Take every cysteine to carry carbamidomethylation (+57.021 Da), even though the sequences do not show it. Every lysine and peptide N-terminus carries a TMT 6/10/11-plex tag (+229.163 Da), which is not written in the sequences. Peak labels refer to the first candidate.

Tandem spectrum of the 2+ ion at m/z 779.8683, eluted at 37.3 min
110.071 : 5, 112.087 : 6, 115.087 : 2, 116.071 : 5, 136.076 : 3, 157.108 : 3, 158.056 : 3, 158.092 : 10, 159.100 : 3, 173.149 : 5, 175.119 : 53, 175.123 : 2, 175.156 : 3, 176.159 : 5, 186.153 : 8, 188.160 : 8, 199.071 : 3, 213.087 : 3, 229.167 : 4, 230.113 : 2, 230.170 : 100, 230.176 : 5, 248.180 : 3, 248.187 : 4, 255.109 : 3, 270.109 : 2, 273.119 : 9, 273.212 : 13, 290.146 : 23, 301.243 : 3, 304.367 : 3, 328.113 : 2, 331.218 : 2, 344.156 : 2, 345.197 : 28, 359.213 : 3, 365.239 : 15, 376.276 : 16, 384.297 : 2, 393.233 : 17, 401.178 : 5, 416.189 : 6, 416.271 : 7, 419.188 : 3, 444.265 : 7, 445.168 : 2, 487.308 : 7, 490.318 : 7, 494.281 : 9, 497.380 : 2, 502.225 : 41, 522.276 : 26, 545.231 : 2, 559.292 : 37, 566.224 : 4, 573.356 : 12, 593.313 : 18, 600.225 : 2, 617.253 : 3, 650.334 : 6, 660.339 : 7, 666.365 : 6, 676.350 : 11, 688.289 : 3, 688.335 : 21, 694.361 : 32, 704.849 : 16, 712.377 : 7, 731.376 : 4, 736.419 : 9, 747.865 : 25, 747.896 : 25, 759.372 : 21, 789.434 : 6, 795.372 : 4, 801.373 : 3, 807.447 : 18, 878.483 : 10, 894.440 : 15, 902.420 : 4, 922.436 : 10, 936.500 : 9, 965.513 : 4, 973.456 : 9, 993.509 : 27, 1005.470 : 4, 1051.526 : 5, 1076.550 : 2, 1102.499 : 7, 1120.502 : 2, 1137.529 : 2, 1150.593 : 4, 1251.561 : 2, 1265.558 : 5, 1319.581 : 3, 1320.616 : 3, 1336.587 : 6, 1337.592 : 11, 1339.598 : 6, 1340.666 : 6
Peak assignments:
mz,ion
112.087,R-17 immonium
136.076,Y immonium
157.108,y1-18
158.092,y1-17
175.119,y1
230.170,intact tag
273.119,y2-17
290.146,y2
365.239,a1
393.233,b1
401.178,y3-18
419.188,y3
494.281,a2
502.225,y4-64
522.276,b2
566.224,y4
593.313,b3
617.253,y5-64
666.365,a4
676.350,b4-18
688.289,y6-64
694.361,b4
747.865,prec-64(2+)
789.434,b5-18
801.373,y7-64
807.447,b5
878.483,b6
902.420,y8-64
965.513,a7
973.456,y9-64
993.509,b7
1076.550,b8-64
1102.499,y10-64
1320.616,b10-64
Candidate: YEATIADM[+15.9949]EDR (99%)
Modified residues: oxidation on M8
Formula: C62[13C]4H104N15[15N]O25S
Cleavages seen: 10 of 10
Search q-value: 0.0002
Protein: Myosin-14 (MYH14, Q7Z406)
Protein's organism: Homo sapiens

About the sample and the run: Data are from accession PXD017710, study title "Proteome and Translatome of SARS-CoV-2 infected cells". The origin of the sample is Homo sapiens. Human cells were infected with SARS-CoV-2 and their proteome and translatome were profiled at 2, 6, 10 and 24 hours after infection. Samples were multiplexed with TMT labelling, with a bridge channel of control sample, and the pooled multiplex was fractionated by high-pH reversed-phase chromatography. Conditions of this sample: run type: fraction series; material: cells; fraction: 1. The digesting enzyme was trypsin. Fragmentation was carried out by HCD, with Q Exactive HF as the instrument.